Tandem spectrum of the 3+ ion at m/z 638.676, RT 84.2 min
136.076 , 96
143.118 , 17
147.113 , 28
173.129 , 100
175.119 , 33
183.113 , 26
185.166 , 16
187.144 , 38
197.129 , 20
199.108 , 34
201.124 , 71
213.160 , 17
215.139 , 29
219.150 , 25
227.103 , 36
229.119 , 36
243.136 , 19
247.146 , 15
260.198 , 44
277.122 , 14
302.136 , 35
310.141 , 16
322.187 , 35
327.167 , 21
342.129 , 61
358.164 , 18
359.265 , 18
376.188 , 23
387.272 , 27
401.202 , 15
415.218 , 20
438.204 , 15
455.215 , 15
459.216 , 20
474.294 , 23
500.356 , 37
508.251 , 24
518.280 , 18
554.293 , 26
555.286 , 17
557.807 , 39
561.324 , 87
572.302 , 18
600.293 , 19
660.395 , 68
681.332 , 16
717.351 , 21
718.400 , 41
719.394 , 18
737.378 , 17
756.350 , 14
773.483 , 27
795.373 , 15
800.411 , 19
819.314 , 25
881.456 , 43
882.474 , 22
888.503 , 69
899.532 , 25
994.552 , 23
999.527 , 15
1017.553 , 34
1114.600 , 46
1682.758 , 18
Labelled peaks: y1 +K (147.113) | y2 +L (260.198) | y3 +V (359.265) | y4 +D (474.294) | y5 +S (561.324) | y6 +V (660.395) | y7 +L (773.483) | y8 +D (888.503) | y9 +E (1017.553) | y10 +P (1114.600) | y10 2+ (557.807) | b2 +TV (201.124) | b5 +GNS (459.216) | b6 +L (572.302) | b8 +LD (800.411) | y6-NH3 2+ (322.187) | y9-H2O (999.527) | y13-H2O 2+ (719.394) | b2-H2O (183.113) | b6-H2O (554.293) | b6-NH3 (555.286) | a2 (173.129) | internal LV-CO (185.166) | internal PE-CO (199.108) | internal LV (213.160) | internal PE (227.103) | internal LD (229.119) | internal VSD (302.136) | internal DPE (342.129) | internal EDL (358.164) | internal VSDV (401.202) | internal DLVS (415.218) | internal LDPE (455.215)
Hits:
1. TVGNSLLDPEDLVSDVLK, 0.99
Formula: C83H140N20O31
Calculated monoisotopic mass: 1912.9993 Da
Cleavages seen: 13 of 17
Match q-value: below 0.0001

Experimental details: For digestion, trypsin was used. The method of fragmentation was HCD.